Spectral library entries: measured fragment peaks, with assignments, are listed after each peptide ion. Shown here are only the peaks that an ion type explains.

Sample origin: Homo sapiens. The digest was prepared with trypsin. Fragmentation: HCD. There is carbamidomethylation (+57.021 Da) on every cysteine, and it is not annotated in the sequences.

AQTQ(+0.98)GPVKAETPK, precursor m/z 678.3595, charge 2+
129.102 ... 579 (y1-H2O), 147.112 ... 258 (y1), 183.077 ... 364 (b2-NH3), 200.103 ... 999 (b2), 226.154 ... 91 (y2-H2O),
244.165 ... 844 (y2), 283.140 ... 90 (b3-H2O), 301.150 ... 176 (b3), 345.212 ... 182 (y3), 463.770 ... 100 (y9++),
519.278 ... 58 (y10-H2O++), 545.293 ... 182 (y5), 569.812 ... 82 (y11-H2O++), 578.813 ... 332 (y11++), 633.836 ... 100 (y12-H2O++),
634.327 ... 177 (y12-NH3++), 642.838 ... 82 (y12++), 669.352 ... 229 (prec-H2O++), 673.392 ... 75 (y6), 869.499 ... 266 (y8),
908.514 ... 74 (y9-H2O), 926.529 ... 640 (y9), 1055.570 ... 236 (y10), 1112.557 ... 101 (b11), 1156.621 ... 553 (y11)
Reliability: 0.99

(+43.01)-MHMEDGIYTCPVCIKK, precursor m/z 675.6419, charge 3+
147.113 ... 132 (y1), 258.090 ... 144 (internal-CP), 312.112 ... 179 (b2), 357.159 ... 259 (internal-CPV), 470.242 ... 123 (internal-PVCI),
503.265 ... 108 (y8++), 548.323 ... 191 (y4), 572.196 ... 111 (b4), 687.231 ... 102 (b5), 744.246 ... 612 (b6),
744.445 ... 999 (y6), 829.337 ... 248 (a7), 857.327 ... 611 (b7), 904.475 ... 408 (y7), 1005.520 ... 427 (y8),
1020.389 ... 182 (b8), 1103.428 ... 121 (b9-H2O), 1168.583 ... 203 (y9)
Reliability: 0.99